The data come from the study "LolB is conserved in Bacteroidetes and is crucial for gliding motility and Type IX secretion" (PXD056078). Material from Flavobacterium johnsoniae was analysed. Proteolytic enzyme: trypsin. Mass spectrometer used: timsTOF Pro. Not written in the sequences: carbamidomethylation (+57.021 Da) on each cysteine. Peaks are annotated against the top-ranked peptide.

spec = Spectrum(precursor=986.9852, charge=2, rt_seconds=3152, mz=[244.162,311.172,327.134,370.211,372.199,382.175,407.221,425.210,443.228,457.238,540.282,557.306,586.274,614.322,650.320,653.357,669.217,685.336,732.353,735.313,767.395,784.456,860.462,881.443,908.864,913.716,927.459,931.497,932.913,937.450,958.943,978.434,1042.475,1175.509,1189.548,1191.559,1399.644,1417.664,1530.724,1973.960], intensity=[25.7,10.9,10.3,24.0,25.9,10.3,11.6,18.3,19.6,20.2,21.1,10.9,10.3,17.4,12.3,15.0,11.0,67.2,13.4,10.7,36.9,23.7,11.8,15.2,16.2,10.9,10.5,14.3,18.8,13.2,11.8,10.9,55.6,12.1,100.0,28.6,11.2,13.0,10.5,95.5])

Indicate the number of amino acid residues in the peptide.
Peptide length = 17 residues.

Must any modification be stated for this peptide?
No modification to report.

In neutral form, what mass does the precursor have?
Multiplying (m/z − 1.00728) by 2 gives a neutral mass of 1971.956 Da.

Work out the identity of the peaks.
244.162: y2+ +PK | 407.221: y3+ +Y | 927.459: y7+ | 1042.475: y8+ +D | 1189.548: y9+ +F | 1417.664: y11+ +EV | 1530.724: y12+ +L | 937.450: y16++ | 443.228: b5+ | 931.497: b9+ | 586.274: y9-H2O++ | 1399.644: y11-H2O+ | 425.210: b5-H2O+ | 767.395: b8-NH3+

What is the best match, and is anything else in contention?
VANSALEVFDLEDYYPK, very strong, 99%

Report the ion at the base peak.
The peak at m/z 1189.548 belongs to y9+, i.e. the last 9 residues (FDLEDYYPK), charge 1+.

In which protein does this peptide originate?
DUF2480 family protein (BKM63_06830, A0A1J7BVG5), residues 8 to 24 (shared; other genes: 1).

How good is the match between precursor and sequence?
Calculated m/z 986.9806 implies an error of +4.7 ppm.